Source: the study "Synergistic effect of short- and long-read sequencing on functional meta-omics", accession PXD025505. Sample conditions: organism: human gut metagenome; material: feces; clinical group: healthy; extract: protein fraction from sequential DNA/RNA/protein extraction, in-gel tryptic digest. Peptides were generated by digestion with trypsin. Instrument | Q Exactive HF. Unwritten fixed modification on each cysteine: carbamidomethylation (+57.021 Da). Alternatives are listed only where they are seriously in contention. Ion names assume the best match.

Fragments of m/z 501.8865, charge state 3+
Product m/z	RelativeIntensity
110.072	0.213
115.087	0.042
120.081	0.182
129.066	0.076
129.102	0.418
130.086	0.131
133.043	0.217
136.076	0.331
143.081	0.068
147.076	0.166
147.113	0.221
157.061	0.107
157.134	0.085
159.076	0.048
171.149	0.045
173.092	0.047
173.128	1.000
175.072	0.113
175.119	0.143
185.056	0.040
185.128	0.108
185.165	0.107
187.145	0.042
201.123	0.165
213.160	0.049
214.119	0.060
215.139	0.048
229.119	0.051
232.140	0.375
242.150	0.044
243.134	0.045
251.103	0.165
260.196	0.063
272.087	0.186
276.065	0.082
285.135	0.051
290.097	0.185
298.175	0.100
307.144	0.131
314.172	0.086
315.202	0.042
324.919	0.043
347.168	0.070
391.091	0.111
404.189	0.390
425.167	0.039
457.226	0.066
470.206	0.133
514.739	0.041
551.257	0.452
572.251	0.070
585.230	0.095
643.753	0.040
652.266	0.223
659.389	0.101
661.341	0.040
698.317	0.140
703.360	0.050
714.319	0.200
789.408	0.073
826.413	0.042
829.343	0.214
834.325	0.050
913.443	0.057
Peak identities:
y1 +K 147.113
y2 +C 307.144
y3 +Y 470.206
y4 +D 585.230
y5 +L 698.317
y6 +K 826.413
y7 +S 913.443
y7 2+ 457.226
y8 2+ +D 514.739
y9 2+ +D 572.251
y10 2+ +C 652.266
b2 +SL 201.123
y1-H2O 129.102
y1-NH3 130.086
y10-NH3 2+ 643.753
a2 173.128
int. CDD 391.091
imm C(cam) 133.043
imm Y 136.076
Peptide candidates:
#1 SLCDDSKLDYCK (0.99)
Modified residues: only the fixed ones; Molecular formula: C61H98N16O24S2; Precursor mass error: -0.3 ppm; Bond coverage: 10 of 11